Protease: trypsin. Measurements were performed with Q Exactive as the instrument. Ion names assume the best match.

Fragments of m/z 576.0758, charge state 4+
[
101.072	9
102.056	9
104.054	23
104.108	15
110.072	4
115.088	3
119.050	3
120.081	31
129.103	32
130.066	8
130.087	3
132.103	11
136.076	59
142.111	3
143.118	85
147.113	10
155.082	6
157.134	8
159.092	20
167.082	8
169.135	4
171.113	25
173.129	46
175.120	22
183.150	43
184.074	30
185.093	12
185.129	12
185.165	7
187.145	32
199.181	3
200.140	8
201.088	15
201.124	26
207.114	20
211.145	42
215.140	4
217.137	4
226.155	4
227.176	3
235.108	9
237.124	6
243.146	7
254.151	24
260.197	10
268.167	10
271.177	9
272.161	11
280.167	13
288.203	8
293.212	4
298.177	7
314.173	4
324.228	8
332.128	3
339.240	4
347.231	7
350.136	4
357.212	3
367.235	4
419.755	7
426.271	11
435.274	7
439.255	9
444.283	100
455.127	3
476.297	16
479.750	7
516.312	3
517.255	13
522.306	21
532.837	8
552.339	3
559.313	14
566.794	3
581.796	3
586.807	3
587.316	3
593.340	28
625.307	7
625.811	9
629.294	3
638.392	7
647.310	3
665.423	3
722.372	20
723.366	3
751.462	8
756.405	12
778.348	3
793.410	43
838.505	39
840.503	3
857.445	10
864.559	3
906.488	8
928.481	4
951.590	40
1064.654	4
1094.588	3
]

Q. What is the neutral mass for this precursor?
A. By the relation M = (m/z − 1.00728) × 4, M is 2300.274 Da.

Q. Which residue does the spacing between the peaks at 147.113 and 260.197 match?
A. The separation is 113.084, consistent with leucine or isoleucine (L/I) at residue mass 113.084.

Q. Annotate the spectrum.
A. 147.113 -> y1 | 260.197 -> y2 | 347.231 -> y3 | 444.283 -> y4 | 559.313 -> y5 | 722.372 -> y6 | 793.410 -> y7 | 906.488 -> y8 | 201.124 -> b2 | 272.161 -> b3 | 838.505 -> b8 | 419.755 -> b8^2 | 951.590 -> b9 | 476.297 -> b9^2 | 532.837 -> b10^2 | 129.103 -> y1-H2O | 130.087 -> y1-NH3 | 426.271 -> y4-H2O | 254.151 -> b3-H2O | 173.129 -> a2 | 280.167 -> internal-PSL-H2O | 298.177 -> internal-PSL | 314.173 -> internal-LAE | 324.228 -> internal-PIL | 332.128 -> internal-AEM | 339.240 -> internal-KPI | 350.136 -> internal-AYD | 439.255 -> internal-PILD | 552.339 -> internal-PILDI | 665.423 -> internal-PILDIL | 102.056 -> imm(E) | 104.054 -> imm(M) | 136.076 -> imm(Y)

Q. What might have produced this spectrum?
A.
1. TVAKPILDILAEMIAYDPSLK (prob. 99%)